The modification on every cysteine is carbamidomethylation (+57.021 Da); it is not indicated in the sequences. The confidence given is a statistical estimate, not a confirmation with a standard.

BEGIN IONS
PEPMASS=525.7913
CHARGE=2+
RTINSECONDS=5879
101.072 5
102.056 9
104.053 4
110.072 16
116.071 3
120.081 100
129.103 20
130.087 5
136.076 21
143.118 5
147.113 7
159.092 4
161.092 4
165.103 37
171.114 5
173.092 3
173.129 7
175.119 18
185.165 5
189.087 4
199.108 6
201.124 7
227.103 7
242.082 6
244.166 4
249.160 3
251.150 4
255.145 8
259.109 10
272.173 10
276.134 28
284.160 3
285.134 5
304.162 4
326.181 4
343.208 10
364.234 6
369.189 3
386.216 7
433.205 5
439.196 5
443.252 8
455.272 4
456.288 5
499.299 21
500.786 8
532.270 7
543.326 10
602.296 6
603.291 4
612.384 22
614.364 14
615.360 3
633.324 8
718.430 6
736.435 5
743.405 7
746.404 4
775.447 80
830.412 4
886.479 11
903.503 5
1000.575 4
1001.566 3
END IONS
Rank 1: FQYILNPR [50%]; else FQYLLNPR [50%]
I/L variants: identical fragment masses.
Annotation, taking the likeliest candidate: y1 at 175.119; y2 at 272.173; y3 at 386.216; y4 at 499.299; y5 at 612.384; y6 at 775.447; y7 at 903.503; b2 at 276.134; b3 at 439.196; y2-NH3 at 255.145; y3-NH3 at 369.189; y7-NH3 at 886.479; b2-NH3 at 259.109; immonium Q at 101.072; immonium F at 120.081; immonium Y at 136.076

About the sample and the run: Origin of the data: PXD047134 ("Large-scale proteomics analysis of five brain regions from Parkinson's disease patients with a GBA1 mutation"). The specimen is from Homo sapiens. The digest was prepared with trypsin. The spectra come from Q Exactive HF, and fragmentation was by HCD.